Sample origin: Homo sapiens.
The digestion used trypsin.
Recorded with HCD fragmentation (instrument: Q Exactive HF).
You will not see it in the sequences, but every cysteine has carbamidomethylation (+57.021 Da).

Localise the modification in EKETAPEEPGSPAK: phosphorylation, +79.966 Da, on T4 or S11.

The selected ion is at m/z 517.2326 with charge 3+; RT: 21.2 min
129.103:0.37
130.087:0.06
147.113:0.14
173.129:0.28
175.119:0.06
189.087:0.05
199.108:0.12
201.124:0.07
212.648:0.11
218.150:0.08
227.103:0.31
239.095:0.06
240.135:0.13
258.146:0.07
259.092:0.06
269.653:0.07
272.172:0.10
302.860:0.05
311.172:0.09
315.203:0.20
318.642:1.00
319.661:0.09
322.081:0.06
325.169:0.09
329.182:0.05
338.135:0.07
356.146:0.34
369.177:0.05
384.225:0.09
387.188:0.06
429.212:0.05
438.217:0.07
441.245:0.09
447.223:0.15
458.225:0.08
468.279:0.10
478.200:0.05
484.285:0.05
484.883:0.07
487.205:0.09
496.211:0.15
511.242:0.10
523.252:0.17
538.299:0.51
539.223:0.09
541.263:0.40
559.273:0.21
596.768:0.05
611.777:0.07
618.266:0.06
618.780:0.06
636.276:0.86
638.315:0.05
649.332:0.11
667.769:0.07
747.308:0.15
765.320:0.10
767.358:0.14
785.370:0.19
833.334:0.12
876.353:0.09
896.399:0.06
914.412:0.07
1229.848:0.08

The site that agrees with y6++ at 318.642, b5 at 559.273 and y6 at 636.276 is S11 and not T4. EKETAPEEPGS[+79.9663]PAK, with S11 as the site.

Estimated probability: 99%
Peak assignments:
- y1-H2O, 129.103
- y1-NH3, 130.087
- y1, 147.113
- internal PE-CO, 199.108
- y2-NH3, 201.124
- y2, 218.150
- internal PE, 227.103
- b2-H2O, 240.135
- b2, 258.146
- internal EE, 259.092
- y6-H3PO4++, 269.653
- y3, 315.203
- y6++, 318.642
- b6-H2O++, 319.661
- internal PGS[+79.9663], 322.081
- internal PEE-H2O, 338.135
- internal PEE, 356.146
- b3-H2O, 369.177
- y4-H3PO4, 384.225
- b3, 387.188
- y5-H3PO4, 441.245
- y9-H3PO4++, 447.223
- y9-H2O++, 487.205
- y9++, 496.211
- y6-H3PO4, 538.299
- y5, 539.223
- b5-H2O, 541.263
- b5, 559.273
- y6-H2O, 618.266
- y6, 636.276
- b6-H2O, 638.315
- y7-H2O, 747.308
- y7, 765.320
- b7-H2O, 767.358
- b7, 785.370
- y8-H2O, 876.353
- b8-H2O, 896.399
- b8, 914.412